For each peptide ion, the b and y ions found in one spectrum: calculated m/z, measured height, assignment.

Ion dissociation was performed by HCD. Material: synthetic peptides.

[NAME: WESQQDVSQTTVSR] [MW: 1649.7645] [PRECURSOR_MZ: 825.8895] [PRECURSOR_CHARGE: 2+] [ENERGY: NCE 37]
#Mass;Rel. Int.;assignment
175.119;12;y1+
262.151;19;y2+
316.129;37;b2+
361.219;10;y3+
403.161;12;b3+
462.267;20;y4+
531.220;2;b4+
563.315;25;y5+
691.373;18;y6+
778.405;100;y7+
877.474;67;y8+
992.501;76;y9+
1120.559;54;y10+
1248.618;15;y11+
1335.650;51;y12+
1464.693;9;y13+
$$$$

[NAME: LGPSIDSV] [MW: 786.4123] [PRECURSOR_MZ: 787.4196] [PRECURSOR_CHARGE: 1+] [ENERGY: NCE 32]
#Mass;Rel. Int.;assignment
171.113;4;b2+
205.118;14;y2+
268.166;11;b3+
320.145;8;y3+
355.198;40;b4+
433.229;10;y4+
468.282;16;b5+
520.261;4;y5+
583.309;19;b6+
617.314;100;y6+
674.336;31;y7+
$$$$

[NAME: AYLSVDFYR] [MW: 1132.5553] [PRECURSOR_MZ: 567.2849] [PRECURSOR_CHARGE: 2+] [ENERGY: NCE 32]
#Mass;Rel. Int.;assignment
175.119;7;y1+
235.108;64;b2+
338.182;3;y2+
348.192;6;b3+
435.224;2;b4+
485.251;26;y3+
600.278;25;y4+
699.346;26;y5+
786.378;100;y6+
899.462;68;y7+
1062.526;2;y8+
$$$$

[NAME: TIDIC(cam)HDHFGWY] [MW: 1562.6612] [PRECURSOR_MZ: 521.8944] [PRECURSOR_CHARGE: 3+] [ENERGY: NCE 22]
#Mass;Rel. Int.;assignment
182.081;14;y1+
215.139;12;b2+
330.166;1;b3+
368.160;2;y2+
496.716;1;b8++
561.217;2;y8++
570.251;1;b9++
598.761;6;b10++
617.759;3;y9++
675.272;100;y10++
691.801;15;b11++
731.814;12;y11++
$$$$

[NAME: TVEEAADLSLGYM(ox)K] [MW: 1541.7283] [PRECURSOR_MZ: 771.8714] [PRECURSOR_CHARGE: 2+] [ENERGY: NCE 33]
#Mass;Rel. Int.;assignment
147.113;9;y1+
201.123;100;b2+
294.148;31;y2+
330.166;28;b3+
457.212;18;y3+
459.209;16;b4+
514.233;59;y4+
530.246;6;b5+
601.283;4;b6+
607.292;1;y11++
627.317;26;y5+
714.349;47;y6+
716.310;8;b7+
827.433;29;y7+
829.394;2;b8+
942.460;38;y8+
1013.497;39;y9+
1084.534;32;y10+
1213.577;21;y11+
1342.620;31;y12+
$$$$